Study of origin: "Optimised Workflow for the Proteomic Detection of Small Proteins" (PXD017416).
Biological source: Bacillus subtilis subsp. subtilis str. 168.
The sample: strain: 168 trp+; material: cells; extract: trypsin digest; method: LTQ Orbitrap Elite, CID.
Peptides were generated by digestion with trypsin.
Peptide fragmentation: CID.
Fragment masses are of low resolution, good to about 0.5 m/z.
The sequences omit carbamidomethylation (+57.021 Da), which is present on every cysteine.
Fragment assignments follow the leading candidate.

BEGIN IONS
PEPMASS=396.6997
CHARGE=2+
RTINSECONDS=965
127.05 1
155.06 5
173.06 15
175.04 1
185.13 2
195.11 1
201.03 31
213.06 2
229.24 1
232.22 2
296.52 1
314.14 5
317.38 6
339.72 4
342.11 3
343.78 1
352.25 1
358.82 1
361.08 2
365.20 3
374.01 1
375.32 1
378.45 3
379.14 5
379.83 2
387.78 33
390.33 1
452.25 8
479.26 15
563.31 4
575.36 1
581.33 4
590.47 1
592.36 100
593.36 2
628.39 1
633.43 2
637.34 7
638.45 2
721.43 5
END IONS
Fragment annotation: 365.20 = y3 +SMK, 479.26 = y4 +N, 592.36 = y5 +L, 721.43 = y6 +E, 201.03 = b2 +AE, 314.14 = b3 +L, 173.06 = a2, 387.78 = precursor-H2O 2+, 593.36 = y5 M+1
Peptide candidates:
  AELNSMK 98%
PTMs: none
Molecular formula: C32H57N9O12S
Error: +0.1 ppm
Explained intensity: 72%
Bonds covered: 4 of 6
Source protein: 8-amino-7-oxononanoate synthase 1 (kbl, O31777)
Location: 10-16
Taxon: Bacillus subtilis
Order taken from the database: S5-K7